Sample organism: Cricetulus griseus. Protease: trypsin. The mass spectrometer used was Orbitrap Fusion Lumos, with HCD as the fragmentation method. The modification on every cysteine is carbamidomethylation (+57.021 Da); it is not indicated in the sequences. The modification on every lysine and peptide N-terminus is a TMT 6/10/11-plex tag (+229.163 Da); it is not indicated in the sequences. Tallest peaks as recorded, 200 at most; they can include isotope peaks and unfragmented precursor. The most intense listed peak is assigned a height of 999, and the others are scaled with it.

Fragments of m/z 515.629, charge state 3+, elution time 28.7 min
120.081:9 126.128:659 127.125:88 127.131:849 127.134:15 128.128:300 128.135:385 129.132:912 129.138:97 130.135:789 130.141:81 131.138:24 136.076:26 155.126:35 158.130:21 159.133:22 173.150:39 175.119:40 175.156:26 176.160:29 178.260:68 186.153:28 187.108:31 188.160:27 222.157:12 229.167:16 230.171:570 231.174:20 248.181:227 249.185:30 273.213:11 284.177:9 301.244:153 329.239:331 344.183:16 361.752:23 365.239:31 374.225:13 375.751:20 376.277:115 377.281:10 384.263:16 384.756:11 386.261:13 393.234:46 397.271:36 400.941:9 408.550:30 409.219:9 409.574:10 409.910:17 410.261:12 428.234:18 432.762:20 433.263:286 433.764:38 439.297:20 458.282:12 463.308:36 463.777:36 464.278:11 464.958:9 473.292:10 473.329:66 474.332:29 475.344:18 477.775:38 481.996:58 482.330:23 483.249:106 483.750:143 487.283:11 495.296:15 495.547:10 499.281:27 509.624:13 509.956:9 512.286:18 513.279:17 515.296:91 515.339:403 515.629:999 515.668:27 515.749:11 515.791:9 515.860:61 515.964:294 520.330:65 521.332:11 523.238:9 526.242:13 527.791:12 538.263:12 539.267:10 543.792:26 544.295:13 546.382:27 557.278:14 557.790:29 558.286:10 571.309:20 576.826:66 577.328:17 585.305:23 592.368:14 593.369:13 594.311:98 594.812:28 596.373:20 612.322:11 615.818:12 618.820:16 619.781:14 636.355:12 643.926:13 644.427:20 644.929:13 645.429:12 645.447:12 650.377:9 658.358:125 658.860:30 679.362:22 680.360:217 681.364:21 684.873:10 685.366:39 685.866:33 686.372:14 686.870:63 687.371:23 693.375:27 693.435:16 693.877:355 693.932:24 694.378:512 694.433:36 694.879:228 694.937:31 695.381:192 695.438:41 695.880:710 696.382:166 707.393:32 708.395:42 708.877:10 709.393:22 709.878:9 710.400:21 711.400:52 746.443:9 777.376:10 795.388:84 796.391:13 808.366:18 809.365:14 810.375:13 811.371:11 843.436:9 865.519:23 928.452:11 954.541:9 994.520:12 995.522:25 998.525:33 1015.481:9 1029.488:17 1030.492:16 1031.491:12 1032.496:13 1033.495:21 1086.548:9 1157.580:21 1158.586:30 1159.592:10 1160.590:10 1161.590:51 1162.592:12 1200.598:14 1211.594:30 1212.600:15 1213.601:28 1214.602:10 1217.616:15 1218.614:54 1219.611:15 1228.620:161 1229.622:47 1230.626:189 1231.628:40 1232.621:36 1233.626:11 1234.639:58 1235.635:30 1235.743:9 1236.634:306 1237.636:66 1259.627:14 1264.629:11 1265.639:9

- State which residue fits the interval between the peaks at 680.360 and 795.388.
  Between the peaks lies a gap of 115.028, matching aspartate (D), for which the residue mass is 115.027.

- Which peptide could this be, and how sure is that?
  {"YKDCGSK": 0.99}

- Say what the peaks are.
  126.128 [reporter ion], 127.125 [reporter ion], 127.131 [reporter ion], 127.134 [reporter ion], 128.128 [reporter ion], 128.135 [reporter ion], 129.132 [reporter ion], 129.138 [reporter ion], 130.135 [reporter ion], 130.141 [reporter ion], 131.138 [reporter ion], 136.076 [immonium Y], 230.171 [whole tag], 231.174 [whole tag+i], 365.239 [a1], 375.751 [b2^2], 376.277 [y1], 377.281 [y1+i], 393.234 [b1], 433.263 [b3^2], 433.764 [b3^2+i], 463.308 [y2], 509.624 [precursor-H2O^3], 509.956 [precursor-H2O^3+i], 513.279 [b4^2], 515.629 [precursor^3], 520.330 [y3], 521.332 [y3+i], 576.826 [y6^2], 577.328 [y6^2+i], 585.305 [b6^2], 680.360 [y4], 681.364 [y4+i], 777.376 [y5-H2O], 795.388 [y5], 796.391 [y5+i], 865.519 [b3]

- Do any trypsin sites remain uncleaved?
  Yes, 1: after K2.

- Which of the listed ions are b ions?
  b1, b2, b3, b4 and b6.

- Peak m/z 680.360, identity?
  That peak, m/z 680.360, is y4: the last 4 residues (CGSK), charge 1+.